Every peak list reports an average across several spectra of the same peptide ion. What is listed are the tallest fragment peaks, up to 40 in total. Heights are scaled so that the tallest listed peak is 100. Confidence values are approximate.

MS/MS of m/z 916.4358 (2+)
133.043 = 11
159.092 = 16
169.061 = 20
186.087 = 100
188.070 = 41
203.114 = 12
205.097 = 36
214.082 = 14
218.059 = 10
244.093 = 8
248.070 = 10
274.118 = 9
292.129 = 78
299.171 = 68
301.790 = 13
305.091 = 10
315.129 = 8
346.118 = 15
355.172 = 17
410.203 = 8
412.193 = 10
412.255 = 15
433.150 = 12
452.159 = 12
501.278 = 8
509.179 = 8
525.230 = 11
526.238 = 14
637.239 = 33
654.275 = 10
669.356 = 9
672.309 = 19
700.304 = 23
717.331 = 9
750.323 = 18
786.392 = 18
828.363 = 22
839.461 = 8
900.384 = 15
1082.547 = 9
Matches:
  GQILQEGINELGAGC(cam)SW (99%)
PTMs: carbamidomethylation on C15; Molecular formula: C78H122N22O27S; Calculated mass: 1830.8570 Da; Bonds covered: 11 of 16; Taxon: Escherichia coli; Order not shown by the fragments: G1-Q2, Q5-E6, G7-I8, N9-E10, G12-A13
Ions assigned:
205.097,y1
292.129,y2
452.159,y3
509.179,y4
637.239,y6
750.323,y7
186.087,b2
299.171,b3
412.255,b4
669.356,b6
839.461,b8
1082.547,b10
274.118,y2-H2O
169.061,b2-NH3
218.059,GC(cam) internal
244.093,NE internal
248.070,C(cam)S internal
305.091,GC(cam)S internal
315.129,QEG internal
346.118,GAGC(cam) internal
133.043,imm(C(cam))
159.092,imm(W)

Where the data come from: Organism of origin: Escherichia coli. The experiment used HCD for fragmentation.